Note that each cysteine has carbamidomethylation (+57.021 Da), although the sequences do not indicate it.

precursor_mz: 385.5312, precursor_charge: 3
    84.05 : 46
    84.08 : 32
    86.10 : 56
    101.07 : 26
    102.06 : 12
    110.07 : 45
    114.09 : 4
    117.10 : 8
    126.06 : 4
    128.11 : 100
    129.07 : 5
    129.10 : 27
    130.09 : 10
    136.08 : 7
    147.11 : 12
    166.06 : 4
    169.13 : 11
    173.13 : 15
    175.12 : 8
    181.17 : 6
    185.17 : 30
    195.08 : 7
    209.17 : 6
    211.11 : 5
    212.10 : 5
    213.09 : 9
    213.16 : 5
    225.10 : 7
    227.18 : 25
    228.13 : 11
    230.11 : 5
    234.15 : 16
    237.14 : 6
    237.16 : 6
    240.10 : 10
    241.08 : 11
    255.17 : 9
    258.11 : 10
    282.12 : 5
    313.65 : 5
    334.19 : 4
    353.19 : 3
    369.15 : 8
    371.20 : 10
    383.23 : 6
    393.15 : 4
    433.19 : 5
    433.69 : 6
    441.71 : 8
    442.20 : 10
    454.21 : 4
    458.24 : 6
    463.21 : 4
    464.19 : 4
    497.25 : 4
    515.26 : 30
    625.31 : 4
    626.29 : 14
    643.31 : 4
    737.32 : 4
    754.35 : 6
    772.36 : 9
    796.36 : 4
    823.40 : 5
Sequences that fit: {"(ac)-LVQEQGSHSK": "85%"}
Error: -0.8 ppm
Share of listed intensity explained: 75%
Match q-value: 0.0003
Source protein: Myosin-10 (Myh10, Q61879)
Protein positions: 553-562
Protein's organism: Mus musculus
Observed mass: 1153.572 Da
Residues whose order the peaks leave open: L1-V2
Peak annotations: [(147.11, "y1"), (234.15, "y2"), (371.20, "y3"), (458.24, "y4"), (515.26, "y5"), (643.31, "y6"), (772.36, "y7"), (255.17, "b2"), (383.23, "b3"), (129.10, "y1-H2O"), (130.09, "y1-NH3"), (353.19, "y3-H2O"), (497.25, "y5-H2O"), (625.31, "y6-H2O"), (626.29, "y6-NH3"), (313.65, "y6-NH3 2+"), (754.35, "y7-H2O"), (441.71, "y8-H2O 2+"), (442.20, "y8-NH3 2+"), (237.16, "b2-H2O"), (128.11, "a1"), (227.18, "a2"), (225.10, "internal-SH"), (228.13, "internal-VQ"), (230.11, "internal-QE-CO"), (240.10, "internal-QE-H2O"), (258.11, "internal-QE"), (282.12, "internal-GSH"), (369.15, "internal-GSHS"), (84.05, "Imm-E-H2O"), (84.08, "Imm-K-NH3"), (86.10, "Imm-L/I"), (101.07, "Imm-Q"), (102.06, "Imm-E"), (110.07, "Imm-H")]

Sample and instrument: Source organism: Mus musculus. Proteolysis was carried out with trypsin. Mass spectrometer: Q Exactive Plus. Fragmentation method: HCD.